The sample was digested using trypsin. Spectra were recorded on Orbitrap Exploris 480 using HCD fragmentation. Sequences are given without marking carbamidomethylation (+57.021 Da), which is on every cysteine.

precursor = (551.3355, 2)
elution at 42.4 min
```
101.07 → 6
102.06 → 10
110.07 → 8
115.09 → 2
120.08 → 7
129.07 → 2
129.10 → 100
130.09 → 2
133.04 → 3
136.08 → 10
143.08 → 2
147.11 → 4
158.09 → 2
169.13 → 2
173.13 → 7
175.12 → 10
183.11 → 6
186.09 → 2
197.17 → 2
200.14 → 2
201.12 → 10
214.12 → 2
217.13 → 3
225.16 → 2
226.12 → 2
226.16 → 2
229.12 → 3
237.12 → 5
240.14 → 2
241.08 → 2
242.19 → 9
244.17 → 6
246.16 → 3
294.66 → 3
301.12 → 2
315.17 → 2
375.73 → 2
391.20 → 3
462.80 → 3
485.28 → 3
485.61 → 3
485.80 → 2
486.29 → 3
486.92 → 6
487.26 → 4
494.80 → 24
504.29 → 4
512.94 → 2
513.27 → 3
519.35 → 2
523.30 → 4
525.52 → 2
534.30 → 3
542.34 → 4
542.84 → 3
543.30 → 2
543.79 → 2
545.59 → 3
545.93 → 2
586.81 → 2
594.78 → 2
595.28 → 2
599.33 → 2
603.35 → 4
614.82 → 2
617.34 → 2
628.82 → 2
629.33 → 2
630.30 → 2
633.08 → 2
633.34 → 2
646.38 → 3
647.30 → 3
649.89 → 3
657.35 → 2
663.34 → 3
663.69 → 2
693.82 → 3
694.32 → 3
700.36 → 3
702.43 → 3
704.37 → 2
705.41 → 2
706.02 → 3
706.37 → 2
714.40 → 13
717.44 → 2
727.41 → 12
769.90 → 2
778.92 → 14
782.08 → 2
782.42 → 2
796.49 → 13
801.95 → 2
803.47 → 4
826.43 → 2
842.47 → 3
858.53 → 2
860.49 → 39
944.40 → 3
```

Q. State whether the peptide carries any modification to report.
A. Yes - oxidation on M8.

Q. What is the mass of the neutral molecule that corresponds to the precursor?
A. The neutral mass is 1100.656 Da, from (m/z − 1.00728) × 2.

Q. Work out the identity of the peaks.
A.
m/z 147.11: y1 +K
m/z 244.17: y2 +P
m/z 391.20: y3 +M[+15.9949]
m/z 504.29: y4 +L
m/z 603.35: y5 +V
m/z 702.43: y6 +V
m/z 803.47: y7 +T
m/z 860.49: y8 +G
m/z 494.80: y9++ +K
m/z 242.19: b2 +IK
m/z 129.10: y1-H2O
m/z 130.09: y1-NH3
m/z 226.16: y2-H2O
m/z 487.26: y4-NH3
m/z 796.49: y8-CH4SO
m/z 842.47: y8-H2O
m/z 462.80: y9-CH4SO++
m/z 225.16: b2-NH3

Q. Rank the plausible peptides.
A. IKGTVVLM[+15.9949]PK (fairly confident)

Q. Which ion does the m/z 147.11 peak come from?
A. Identity of m/z 147.11: y1 - the last residue (K), charge 1+.

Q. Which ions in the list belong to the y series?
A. y1, y2, y3, y4, y5, y6, y7, y8 and y9.